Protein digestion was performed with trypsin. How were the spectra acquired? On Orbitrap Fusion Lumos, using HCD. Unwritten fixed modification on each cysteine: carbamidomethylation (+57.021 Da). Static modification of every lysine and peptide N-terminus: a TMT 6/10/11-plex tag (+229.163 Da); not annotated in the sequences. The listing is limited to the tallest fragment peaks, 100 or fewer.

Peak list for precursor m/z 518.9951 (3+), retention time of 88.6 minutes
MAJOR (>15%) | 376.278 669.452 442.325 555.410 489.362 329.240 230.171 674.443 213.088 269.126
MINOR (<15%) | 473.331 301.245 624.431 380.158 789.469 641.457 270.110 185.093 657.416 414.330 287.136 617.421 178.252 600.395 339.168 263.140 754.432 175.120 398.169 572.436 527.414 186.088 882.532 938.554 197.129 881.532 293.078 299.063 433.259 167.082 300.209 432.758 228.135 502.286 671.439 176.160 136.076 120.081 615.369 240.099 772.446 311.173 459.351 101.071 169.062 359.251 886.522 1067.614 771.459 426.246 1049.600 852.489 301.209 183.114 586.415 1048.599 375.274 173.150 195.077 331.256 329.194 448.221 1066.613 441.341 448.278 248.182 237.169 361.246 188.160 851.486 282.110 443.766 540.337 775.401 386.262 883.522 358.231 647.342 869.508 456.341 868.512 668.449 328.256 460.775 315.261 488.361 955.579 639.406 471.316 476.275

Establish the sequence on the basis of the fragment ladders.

Neutral mass 1553.963 Da (precursor m/z 518.9951, 3+).

The y series goes from the C-terminus, and its starting value is water plus a proton (19.018):
y1 376.278: +357.260 = K(+229.16)
y2 489.362: +113.084 = L/I
y3 617.421: +128.059 = Q
y4 674.443: +57.022 = G
y5 789.469: +115.026 = D
y6 886.522: +97.053 = P
Step from the final y ion to the whole peptide (MH+): 668.45 = an unread stretch

Reading the b ions from the N-terminus, with a proton (1.007) as the start:
b1 329.240: +328.233 = V with the terminal +229.16
b2 442.325: +113.085 = L/I
b3 555.410: +113.085 = L/I
b4 669.452: +114.042 = N
b6 881.532: +212.080 = a gap (could be D + P, in either order)
b7 938.554: +57.022 = G
b8 1066.613: +128.059 = Q
The last b ion falls 470.35 short of MH+ minus water, which corresponds to a gap (could be K(+229.16) + L/I, in either order)

matched_peptide = VILNPDGQIK; calculated_mass = 1553.955 Da. The masses do not tell L from I, so that choice is not read from the ladders.

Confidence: confident
Explained peaks:
ion	m/z
y_1+	376.278
y_2+	489.362
y_3+	617.421
y_4+	674.443
y_5+	789.469
y_6+	886.522
y_6++	443.766
b_1+	329.240
b_2+	442.325
b_3+	555.410
b_4+	669.452
b_6+	881.532
b_7+	938.554
b_8+	1066.613
y_1-NH3+	359.251
y_3-NH3+	600.395
y_4-NH3+	657.416
y_5-H2O+	771.459
y_5-NH3+	772.446
y_6-H2O+	868.512
b_8-H2O+	1048.599
a_1+	301.245
a_2+	414.330
a_3+	527.414
a_4+	641.457
internal-PD-CO	185.093
internal-GQ	186.088
internal-PD	213.088
internal-LN	228.135
internal-PDG	270.110
internal-PDGQ	398.169
imm(Q)	101.071
intact tag	230.171
b_8-H2O+ M+1	1049.600
b_8+ M+1	1067.614